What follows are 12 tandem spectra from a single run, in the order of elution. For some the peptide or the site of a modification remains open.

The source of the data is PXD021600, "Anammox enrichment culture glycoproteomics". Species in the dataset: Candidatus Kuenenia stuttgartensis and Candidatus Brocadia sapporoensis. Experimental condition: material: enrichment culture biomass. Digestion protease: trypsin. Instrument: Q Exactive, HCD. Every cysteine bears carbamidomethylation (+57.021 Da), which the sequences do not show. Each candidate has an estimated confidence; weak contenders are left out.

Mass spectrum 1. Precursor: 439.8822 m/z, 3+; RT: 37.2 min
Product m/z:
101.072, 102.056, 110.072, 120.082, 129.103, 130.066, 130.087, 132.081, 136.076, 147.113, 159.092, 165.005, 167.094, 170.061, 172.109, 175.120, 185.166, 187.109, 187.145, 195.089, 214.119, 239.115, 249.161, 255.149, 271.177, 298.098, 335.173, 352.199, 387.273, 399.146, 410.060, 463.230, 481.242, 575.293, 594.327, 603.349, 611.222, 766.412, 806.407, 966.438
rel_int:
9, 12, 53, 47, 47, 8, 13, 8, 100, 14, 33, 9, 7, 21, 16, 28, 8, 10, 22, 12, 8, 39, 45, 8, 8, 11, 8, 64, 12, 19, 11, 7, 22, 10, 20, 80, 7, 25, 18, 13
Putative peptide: ITHCPDLEYR(+14.02)
Certainty: 0.65
Alternative assignments: ITHCPDLE(+14.02)YR - 0.15; other - 0.20
Too few site-determining ions to place the modification firmly.
Labelled peaks for the first candidate: immonium E at 102.056; immonium H at 110.072; immonium Y at 136.076; y1-NH3 at 172.109; a2 at 187.145; y2-NH3 at 335.173; b3 at 352.199; int THC at 399.146; y3-H2O at 463.230; y3 at 481.242; y4 at 594.327; y6 at 806.407; b8 at 966.438

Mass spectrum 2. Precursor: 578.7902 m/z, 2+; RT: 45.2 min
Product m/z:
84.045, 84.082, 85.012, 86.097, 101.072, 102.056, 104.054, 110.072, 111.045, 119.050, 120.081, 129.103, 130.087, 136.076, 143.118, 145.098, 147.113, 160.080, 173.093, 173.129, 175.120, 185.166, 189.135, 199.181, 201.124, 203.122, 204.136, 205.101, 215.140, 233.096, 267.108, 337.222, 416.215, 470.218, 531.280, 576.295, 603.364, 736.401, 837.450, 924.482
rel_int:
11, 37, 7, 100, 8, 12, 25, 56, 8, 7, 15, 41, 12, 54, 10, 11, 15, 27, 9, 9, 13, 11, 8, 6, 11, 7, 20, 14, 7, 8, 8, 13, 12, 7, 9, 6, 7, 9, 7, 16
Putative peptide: MTSTGTIFE(+14.02)R
Certainty: 0.35
Alternative assignments: other - 0.65
Labelled peaks: immonium L/I at 86.097; immonium M at 104.054; immonium F at 120.081; y1 at 175.120; a2 at 205.101; b2 at 233.096; y6 at 736.401; y7 at 837.450; y8 at 924.482

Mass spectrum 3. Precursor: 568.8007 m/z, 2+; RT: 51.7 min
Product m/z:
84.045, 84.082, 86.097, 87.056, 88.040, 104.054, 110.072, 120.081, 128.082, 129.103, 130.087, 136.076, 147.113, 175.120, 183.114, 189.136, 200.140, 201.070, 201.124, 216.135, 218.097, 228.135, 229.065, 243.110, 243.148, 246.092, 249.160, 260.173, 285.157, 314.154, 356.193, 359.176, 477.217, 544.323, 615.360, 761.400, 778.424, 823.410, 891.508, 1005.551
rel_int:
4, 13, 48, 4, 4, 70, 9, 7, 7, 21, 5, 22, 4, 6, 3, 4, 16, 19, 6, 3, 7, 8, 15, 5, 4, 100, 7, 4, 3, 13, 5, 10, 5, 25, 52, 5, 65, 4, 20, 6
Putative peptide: MNIYAGNLAR(+14.02)
Certainty: 0.85
Alternative assignments: other - 0.15
From protein: RNA binding protein (rdb1, Q1PYP7); Order not shown by the fragments: G6-L8
Labelled peaks: immonium L/I at 86.097; immonium N at 87.056; immonium M at 104.054; immonium Y at 136.076; y1 at 189.136; int NI-CO at 200.140; a2 at 218.097; int NI at 228.135; b2-NH3 at 229.065; int AGN at 243.110; y2-NH3 at 243.148; b2 at 246.092; y2 at 260.173; int GNL at 285.157; int AGNL at 356.193; b3 at 359.176; y5 at 544.323; y6 at 615.360; y7-NH3 at 761.400; y7 at 778.424; y8 at 891.508; y9 at 1005.551

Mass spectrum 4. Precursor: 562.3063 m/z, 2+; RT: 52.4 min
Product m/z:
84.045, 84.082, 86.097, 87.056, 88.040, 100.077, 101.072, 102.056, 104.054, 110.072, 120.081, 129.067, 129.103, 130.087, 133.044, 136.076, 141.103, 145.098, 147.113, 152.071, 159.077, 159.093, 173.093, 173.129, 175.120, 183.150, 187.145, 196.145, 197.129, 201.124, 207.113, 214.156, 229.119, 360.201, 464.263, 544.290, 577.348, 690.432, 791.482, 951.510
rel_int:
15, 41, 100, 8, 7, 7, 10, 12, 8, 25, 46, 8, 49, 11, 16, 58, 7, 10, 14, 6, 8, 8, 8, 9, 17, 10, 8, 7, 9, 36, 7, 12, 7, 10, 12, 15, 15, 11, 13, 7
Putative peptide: unassigned

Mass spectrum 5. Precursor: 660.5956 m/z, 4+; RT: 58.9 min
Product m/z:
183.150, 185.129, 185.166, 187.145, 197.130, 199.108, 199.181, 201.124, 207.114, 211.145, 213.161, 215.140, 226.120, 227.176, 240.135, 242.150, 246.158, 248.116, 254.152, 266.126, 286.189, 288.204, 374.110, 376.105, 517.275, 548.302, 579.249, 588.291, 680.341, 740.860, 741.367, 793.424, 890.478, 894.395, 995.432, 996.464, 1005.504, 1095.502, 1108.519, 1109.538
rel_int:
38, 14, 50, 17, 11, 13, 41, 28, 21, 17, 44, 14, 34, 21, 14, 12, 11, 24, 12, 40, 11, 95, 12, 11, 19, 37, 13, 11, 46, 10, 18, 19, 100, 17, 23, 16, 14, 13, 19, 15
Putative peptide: GAHVQRPLWASTSNKDPLYNDLR selected as M+1
Certainty: 0.85
Alternative assignments: other - 0.15
From protein: Transaldolase (talA, Q1Q775); Order not shown by the fragments: G1-H3, V4-K15, N20-D21, L22-R23
Labelled peaks: b3-H2O at 248.116; b3 at 266.126; y2 at 288.204; y4 at 517.275; y5 at 680.341; y6 at 793.424; y7 at 890.478; y8 at 1005.504

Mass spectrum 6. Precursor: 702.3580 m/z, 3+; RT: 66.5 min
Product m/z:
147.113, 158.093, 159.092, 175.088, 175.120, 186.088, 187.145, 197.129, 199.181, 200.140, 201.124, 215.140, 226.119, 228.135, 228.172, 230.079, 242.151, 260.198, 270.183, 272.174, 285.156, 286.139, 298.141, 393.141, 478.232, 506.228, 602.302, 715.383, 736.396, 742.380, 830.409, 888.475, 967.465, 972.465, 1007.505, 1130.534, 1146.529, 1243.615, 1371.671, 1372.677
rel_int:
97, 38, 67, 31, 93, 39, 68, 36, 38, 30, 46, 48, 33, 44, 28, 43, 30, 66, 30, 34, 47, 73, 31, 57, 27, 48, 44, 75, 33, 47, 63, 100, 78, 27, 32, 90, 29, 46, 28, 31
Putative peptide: VKYDNIQIYHDIYYTR selected as M+1
Certainty: 0.98
Order not shown by the fragments: V1-K2, Y3-I6, Y13-T15
Labelled peaks: y1-NH3 at 158.093; y1 at 175.120; b2 at 228.172; int YDN at 393.141; int YDNI at 506.228; y4 at 602.302; y5 at 715.383; y6 at 830.409; y7 at 967.465; y8 at 1130.534; y9 at 1243.615; y10 at 1371.671; b11-NH3 at 1372.677

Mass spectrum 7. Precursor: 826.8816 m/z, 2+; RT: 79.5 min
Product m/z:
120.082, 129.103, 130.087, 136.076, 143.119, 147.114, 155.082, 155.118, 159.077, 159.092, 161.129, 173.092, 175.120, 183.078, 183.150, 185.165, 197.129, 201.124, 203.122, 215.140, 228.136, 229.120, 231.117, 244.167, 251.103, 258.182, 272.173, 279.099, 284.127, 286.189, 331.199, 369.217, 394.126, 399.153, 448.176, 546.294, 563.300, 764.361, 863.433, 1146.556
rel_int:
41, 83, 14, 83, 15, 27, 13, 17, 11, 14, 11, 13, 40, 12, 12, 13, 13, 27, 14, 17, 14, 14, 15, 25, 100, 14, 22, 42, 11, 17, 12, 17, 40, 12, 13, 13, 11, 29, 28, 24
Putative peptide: DYDID(-18.01)SVVSMTNSPK
Certainty: 0.75
Alternative assignments: DYDIDS(-18.01)VVSMTNSPK - 0.10
Too few site-determining ions to place the modification firmly.
From protein: Nitrite oxidoreductase subunit A (narG, Q1PZD8)
Labelled peaks for the first candidate: y1-H2O at 129.103; y1-NH3 at 130.087; immonium Y at 136.076; y1 at 147.114; int DI-CO at 201.124; int DI at 229.120; y2 at 244.167; a2 at 251.103; b2 at 279.099; int D(-18.01)SV at 284.127; y3 at 331.199; b3 at 394.126; y5 at 546.294; y7 at 764.361; y8 at 863.433; y11 at 1146.556

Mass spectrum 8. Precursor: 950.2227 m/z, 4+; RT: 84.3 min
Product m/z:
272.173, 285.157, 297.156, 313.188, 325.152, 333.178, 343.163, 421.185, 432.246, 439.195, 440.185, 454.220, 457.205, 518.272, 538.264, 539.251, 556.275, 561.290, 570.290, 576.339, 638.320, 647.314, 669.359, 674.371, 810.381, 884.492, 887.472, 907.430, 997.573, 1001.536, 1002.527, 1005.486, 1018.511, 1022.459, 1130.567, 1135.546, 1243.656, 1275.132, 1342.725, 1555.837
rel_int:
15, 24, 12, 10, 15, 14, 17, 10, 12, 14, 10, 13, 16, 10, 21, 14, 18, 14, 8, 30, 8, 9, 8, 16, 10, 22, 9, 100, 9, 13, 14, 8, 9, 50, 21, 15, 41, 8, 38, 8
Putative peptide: NAVLDKGYGSPTVTKDGVTVADETELIDPYENTGAR selected as M+2
Certainty: 0.35
Alternative assignments: N(+0.98)AVLDKGYGSPTVTKDGVTVADETELIDPYENTGAR selected as M+1 - 0.20; other - 0.45
A deamidated peptide is hard to tell from a heavier isotope of the unmodified one.
Labelled peaks for the first candidate: b3 at 285.157; int GSPT at 343.163; y8(2+) at 454.220; y5 at 518.272; y6 at 647.314; y7 at 810.381; y8 at 907.430; y9 at 1022.459; y10 at 1135.546

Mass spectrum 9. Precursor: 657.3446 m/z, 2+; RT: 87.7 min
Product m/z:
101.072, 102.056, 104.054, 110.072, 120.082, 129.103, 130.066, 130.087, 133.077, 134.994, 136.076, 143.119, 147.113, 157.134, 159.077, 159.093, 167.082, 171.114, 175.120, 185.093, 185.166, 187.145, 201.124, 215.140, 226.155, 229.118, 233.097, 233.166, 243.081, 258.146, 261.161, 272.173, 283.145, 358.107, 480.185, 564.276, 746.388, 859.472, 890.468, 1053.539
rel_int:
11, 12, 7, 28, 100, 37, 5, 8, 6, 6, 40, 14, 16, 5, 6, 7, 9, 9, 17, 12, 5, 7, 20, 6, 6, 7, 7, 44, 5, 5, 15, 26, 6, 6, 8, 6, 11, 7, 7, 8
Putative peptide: IFYGAMD(+14.02)LIEK
Certainty: 0.30
Alternative assignments: other - 0.70
Labelled peaks: immonium E at 102.056; immonium M at 104.054; immonium F at 120.082; y1-H2O at 129.103; y1-NH3 at 130.087; immonium Y at 136.076; y1 at 147.113; a2 at 233.166; y2-H2O at 258.146; b2 at 261.161; y8 at 890.468; y9 at 1053.539

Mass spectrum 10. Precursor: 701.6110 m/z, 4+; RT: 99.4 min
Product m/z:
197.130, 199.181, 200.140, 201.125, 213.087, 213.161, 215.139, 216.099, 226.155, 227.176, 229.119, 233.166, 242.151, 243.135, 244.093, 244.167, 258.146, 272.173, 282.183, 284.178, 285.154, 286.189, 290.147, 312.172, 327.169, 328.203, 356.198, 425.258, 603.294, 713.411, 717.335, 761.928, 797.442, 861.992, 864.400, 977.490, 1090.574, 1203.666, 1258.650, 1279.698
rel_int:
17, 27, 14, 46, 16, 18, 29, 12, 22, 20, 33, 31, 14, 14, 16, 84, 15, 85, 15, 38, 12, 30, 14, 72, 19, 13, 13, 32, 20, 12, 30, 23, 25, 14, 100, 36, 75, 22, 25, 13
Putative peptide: MDW(+15.99)ENEFLKAPDIIRPLSQQMPK selected as M+1
Certainty: 0.35
Alternative assignments: M(+15.99)DWENEFLKAPDIIRPLSQQMPK selected as M+1 - 0.20; other - 0.45
Too few site-determining ions to place the modification firmly.
Labelled peaks for the first candidate: y2-H2O at 226.155; y2 at 244.167; y12(2+) at 713.411; y13(2+) at 761.928; y14(2+) at 797.442; b16-H2O(2+) at 977.490

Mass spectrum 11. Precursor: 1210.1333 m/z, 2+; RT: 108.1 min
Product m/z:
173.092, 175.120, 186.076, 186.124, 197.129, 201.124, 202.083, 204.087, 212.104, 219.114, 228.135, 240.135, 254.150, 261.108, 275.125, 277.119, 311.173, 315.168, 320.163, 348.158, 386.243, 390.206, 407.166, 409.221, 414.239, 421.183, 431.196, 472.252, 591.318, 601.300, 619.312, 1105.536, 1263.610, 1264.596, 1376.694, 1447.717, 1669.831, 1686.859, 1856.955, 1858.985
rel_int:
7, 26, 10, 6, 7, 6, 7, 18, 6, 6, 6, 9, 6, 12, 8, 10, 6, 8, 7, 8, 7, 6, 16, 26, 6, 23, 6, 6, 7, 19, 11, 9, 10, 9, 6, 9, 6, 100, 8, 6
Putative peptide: TAFELGIPAAALSASLAYFDAYR selected as M+1
Certainty: 0.99
From protein: 6-phosphogluconate dehydrogenase, decarboxylating (gnd, Q1PUZ1); Order not shown by the fragments: T1-A2, E4-L5, P8-A10, S13-A14, S15-D20, A21-Y22
Labelled peaks: b2 at 173.092; y1 at 175.120; int LS at 201.124; int AF at 219.114; int PAA at 240.135; int FE at 277.119; int PAAA at 311.173; b3 at 320.163; int AFE at 348.158; int FEL at 390.206; y3 at 409.221; b4-H2O at 431.196; a6 at 591.318; b6-H2O at 601.300; b6 at 619.312; y9 at 1105.536; y11 at 1263.610; y12 at 1376.694; y13 at 1447.717; y16-NH3 at 1669.831; y16 at 1686.859; y18 at 1856.955

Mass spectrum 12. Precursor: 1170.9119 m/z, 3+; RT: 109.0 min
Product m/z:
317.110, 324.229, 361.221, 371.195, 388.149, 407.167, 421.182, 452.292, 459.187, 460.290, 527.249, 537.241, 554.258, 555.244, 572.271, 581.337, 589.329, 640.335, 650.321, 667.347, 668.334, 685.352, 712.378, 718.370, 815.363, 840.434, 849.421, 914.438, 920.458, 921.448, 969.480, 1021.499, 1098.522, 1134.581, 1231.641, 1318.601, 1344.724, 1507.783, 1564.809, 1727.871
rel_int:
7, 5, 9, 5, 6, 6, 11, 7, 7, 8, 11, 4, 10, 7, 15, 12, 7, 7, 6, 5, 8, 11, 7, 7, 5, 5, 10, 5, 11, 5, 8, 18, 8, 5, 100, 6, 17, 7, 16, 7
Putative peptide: AASNDLIPILQEMQEEYGYLPLTAMEEVSVR selected as M+1
Certainty: 0.35
Alternative assignments: AASNDLIPILQ(+0.98)EMQEEYGYLPLTAMEEVSVR - 0.35; AASNDLIPILQEMQ(+0.98)EEYGYLPLTAMEEVSVR - 0.30
A deamidated peptide is hard to tell from a heavier isotope of the unmodified one.
Labelled peaks for the first candidate: int SND at 317.110; int LIP at 324.229; y3 at 361.221; int LQE at 371.195; int ASND at 388.149; int PILQ at 452.292; b5 at 459.187; y4 at 460.290; b6-H2O at 554.258; b6-NH3 at 555.244; b6 at 572.271; y5 at 589.329; b7-H2O at 667.347; b7-NH3 at 668.334; b7 at 685.352; y6 at 718.370; y7 at 849.421; y8 at 920.458; y9 at 1021.499; y10 at 1134.581; y11 at 1231.641; y12 at 1344.724; y13 at 1507.783; y14 at 1564.809; y15 at 1727.871